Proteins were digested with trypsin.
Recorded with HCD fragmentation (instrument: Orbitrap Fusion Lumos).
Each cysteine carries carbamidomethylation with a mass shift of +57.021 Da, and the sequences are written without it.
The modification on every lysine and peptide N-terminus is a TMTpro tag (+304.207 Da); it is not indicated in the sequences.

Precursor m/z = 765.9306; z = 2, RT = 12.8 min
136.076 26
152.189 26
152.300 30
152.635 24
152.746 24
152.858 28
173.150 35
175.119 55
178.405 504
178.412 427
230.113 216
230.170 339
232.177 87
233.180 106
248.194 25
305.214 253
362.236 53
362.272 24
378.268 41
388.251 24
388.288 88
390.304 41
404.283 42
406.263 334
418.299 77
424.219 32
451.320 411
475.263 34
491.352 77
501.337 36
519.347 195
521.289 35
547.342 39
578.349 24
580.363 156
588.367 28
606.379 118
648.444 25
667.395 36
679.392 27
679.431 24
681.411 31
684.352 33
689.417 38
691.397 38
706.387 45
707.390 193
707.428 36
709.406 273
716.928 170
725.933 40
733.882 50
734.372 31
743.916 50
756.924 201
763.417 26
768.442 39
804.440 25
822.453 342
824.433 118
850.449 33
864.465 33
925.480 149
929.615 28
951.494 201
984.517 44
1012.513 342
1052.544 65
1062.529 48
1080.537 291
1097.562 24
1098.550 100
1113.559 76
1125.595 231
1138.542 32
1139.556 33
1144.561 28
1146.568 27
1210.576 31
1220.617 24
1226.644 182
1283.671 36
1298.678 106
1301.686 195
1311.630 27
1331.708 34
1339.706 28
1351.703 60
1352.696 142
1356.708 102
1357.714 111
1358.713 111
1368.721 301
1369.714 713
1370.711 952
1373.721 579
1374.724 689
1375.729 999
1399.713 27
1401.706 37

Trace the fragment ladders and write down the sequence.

From precursor m/z 765.9306 and charge 2+, the neutral mass comes to 1529.847 Da.

y series, C-terminal end first, starting from the mass of water plus a proton (19.018):
y1 451.320: +432.302 = K(+304.21)
y2 580.363: +129.043 = E
y3 709.406: +129.043 = E
y4 824.433: +115.027 = D
y5 925.480: +101.047 = T
y6 1012.513: +87.033 = S
y7 1125.595: +113.082 = L/I
The whole peptide (MH+) lies 405.26 above the last y ion, matching T with the terminal +304.21

b ions: N-terminus first, starting mass one proton (1.007):
b1 406.263: +405.256 = T with the terminal +304.21
b2 519.347: +113.084 = L/I
b3 606.379: +87.032 = S
b4 707.428: +101.049 = T
b5 822.453: +115.025 = D
b6 951.494: +129.041 = E
b7 1080.537: +129.043 = E
Spacing between the final b ion and MH+ minus water: 432.31 = K(+304.21)

Record: peptide TISTDEEK, matched; mass 1529.843 Da, calculated. Telling L from I takes more than these masses.

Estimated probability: 0.99
Peak annotations:
cleaved tag: 305.214
a1: 378.268
b1: 406.263
y1: 451.320
a2: 491.352
b2-18: 501.337
b2: 519.347
y2: 580.363
b3-18: 588.367
b3: 606.379
a4: 679.431
b4-18: 689.417
y3-18: 691.397
b4: 707.428
y3: 709.406
p-18^2: 756.924
b5-18: 804.440
b5: 822.453
y4: 824.433
y5: 925.480
b6: 951.494
y6: 1012.513
a7: 1052.544
b7-18: 1062.529
b7: 1080.537
y7: 1125.595